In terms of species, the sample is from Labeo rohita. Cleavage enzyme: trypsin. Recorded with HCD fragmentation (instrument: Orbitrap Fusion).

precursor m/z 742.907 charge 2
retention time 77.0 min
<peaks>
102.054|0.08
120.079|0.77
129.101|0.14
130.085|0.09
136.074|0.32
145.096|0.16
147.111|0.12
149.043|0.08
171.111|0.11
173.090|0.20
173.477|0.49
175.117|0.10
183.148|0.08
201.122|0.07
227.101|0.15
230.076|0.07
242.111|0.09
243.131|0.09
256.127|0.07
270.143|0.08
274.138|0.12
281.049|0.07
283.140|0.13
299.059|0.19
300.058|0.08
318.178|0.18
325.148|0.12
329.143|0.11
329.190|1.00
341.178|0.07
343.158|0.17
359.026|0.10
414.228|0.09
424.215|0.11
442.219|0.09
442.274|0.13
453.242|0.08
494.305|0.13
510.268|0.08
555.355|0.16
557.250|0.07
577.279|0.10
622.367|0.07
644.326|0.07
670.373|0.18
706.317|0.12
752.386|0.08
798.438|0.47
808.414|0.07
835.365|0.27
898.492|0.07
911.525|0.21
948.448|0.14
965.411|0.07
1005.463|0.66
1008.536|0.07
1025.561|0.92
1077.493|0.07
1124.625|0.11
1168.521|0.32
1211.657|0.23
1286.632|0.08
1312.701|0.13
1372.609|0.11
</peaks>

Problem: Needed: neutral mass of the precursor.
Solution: It is 1483.799 Da, since (m/z − 1.00728) × 2 gives that value.

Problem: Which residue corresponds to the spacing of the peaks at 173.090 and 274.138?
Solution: The gap is 101.048, which matches threonine (T), residue mass 101.048.

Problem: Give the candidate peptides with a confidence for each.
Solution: TATSVNIQDLLPGR
Chance of being right: 99%

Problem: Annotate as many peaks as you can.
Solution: y3 at 329.190, y9 at 1025.561, y7 at 798.438, y11 at 1211.657, y8 at 911.525, b2 at 173.090, y6 at 670.373, b4-H2O at 343.158, a2 at 145.096, y5 at 555.355, y4 at 442.274, y12 at 1312.701, b3 at 274.138, y10 at 1124.625, y1 at 175.117, int. SVNI at 414.228, b5-H2O at 442.219, b3-H2O at 256.127, b6-NH3 at 557.250, y9-NH3 at 1008.536
Likely also present: LGFYGLEESDLDK (2+, m/z 743.36): y1 at 147.111, b2 at 171.111, b3 at 318.178, y5 at 577.279, y6 at 706.317, y7 at 835.365, y8 at 948.448, y9 at 1005.463, y10 at 1168.521, y12 at 1372.609